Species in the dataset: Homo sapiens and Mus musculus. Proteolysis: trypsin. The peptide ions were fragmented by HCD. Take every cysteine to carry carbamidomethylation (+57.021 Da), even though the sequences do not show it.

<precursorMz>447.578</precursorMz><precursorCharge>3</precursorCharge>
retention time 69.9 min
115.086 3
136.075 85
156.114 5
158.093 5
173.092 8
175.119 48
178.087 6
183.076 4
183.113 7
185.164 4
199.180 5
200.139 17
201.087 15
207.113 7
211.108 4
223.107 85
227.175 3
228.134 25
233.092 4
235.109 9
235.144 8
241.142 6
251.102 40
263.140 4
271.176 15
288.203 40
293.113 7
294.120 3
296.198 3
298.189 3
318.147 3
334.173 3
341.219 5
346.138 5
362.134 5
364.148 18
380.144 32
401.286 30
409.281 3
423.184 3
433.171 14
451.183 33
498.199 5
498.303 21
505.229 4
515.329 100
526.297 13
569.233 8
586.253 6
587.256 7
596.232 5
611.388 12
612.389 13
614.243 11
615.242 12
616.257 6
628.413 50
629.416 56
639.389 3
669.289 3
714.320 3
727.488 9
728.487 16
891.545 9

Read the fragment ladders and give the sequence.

The precursor, m/z 447.578 with charge state 3+, has neutral mass 1339.712 Da.

Start at 19.018 (water plus a proton) and follow the y series from the C-terminus:
y1 175.119: +156.101 = R
y2 288.203: +113.084 = L/I
y3 401.286: +113.083 = L/I
y4 515.329: +114.043 = N
y5 628.413: +113.084 = L/I
y6 727.488: +99.075 = V
Subtracting the last y ion from MH+: 613.23 = a gap, not read here

b series, N-terminal end first, starting from the mass of a proton (1.007):
b2 251.102: +250.095 = a gap that may be S + Y (this step gives no order)
b3 380.144: +129.042 = E
b4 451.183: +71.039 = A
b5 614.243: +163.060 = Y

Partial sequence: [gap 250.095]EAYVLNLLR. Read L as L or I.

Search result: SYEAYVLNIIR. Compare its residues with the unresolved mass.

The gap of 250.095 is SY, calculated 250.095.
Its calculated mass is 1339.714 Da, and the precursor gives 1339.712.

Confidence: high
Peak assignments:
immonium Y 136.075
y1-NH3 158.093
internal EA-CO 173.092
y1 175.119
internal EA-H2O 183.076
internal II-CO 199.180
internal LN-CO 200.139
internal EA 201.087
internal AY-CO 207.113
a2 223.107
internal II 227.175
internal LN 228.134
b2-H2O 233.092
internal AY 235.109
internal YV-CO 235.144
b2 251.102
internal YV 263.140
y2-NH3 271.176
y2 288.203
internal YE 293.113
internal AYV 334.173
internal LNI 341.219
internal YEA-H2O 346.138
b3-H2O 362.134
internal YEA 364.148
b3 380.144
y3 401.286
a4 423.184
b4-H2O 433.171
b4 451.183
y4-NH3 498.303
y4 515.329
a5 586.253
b5-H2O 596.232
y5-NH3 611.388
b5 614.243
y5 628.413
y6 727.488